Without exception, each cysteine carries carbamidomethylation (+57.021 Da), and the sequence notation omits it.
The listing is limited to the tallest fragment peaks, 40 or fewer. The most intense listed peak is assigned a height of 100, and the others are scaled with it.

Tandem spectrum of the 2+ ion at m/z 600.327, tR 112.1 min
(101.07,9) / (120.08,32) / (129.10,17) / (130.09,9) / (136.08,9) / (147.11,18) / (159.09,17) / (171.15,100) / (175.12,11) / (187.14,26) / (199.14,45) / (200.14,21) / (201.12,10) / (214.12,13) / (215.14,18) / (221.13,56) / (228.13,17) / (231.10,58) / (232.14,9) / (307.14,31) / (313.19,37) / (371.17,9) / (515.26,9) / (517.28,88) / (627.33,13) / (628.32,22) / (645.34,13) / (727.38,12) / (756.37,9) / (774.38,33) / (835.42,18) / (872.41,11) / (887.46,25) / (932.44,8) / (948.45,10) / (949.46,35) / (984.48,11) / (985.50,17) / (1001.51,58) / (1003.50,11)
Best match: VVNLEQPLCK, probability 0.99
Elemental formula: C52H90N14O16S
Bond coverage: 7 of 9
Protein match: Inactive tyrosine-protein kinase PEAK1 (PEAK1, Q9H792)
Residues: 464-473
Measured neutral mass: 1198.639 Da
Order taken from the database: P7-L8
Annotation:
| m/z | ion |
|---|---|
| 147.11 | y(1) |
| 307.14 | y(2) |
| 517.28 | y(4) |
| 645.34 | y(5) |
| 774.38 | y(6) |
| 887.46 | y(7) |
| 1001.51 | y(8) |
| 199.14 | b(2) |
| 313.19 | b(3) |
| 129.10 | y(1)-H2O |
| 130.09 | y(1)-NH3 |
| 628.32 | y(5)-NH3 |
| 756.37 | y(6)-H2O |
| 984.48 | y(8)-NH3 |
| 171.15 | a(2) |
| 200.14 | internal NL-CO |
| 214.12 | internal VN |
| 228.13 | internal NL |
| 371.17 | internal PLC |
| 101.07 | Imm-Q |

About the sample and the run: Taxon: Homo sapiens. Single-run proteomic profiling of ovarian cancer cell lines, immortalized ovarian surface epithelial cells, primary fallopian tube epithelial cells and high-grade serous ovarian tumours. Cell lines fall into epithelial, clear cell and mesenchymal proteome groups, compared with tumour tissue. Experimental condition: material: cell line; strain: IOSE7675. The protease here was trypsin. Fragmentation was carried out by HCD.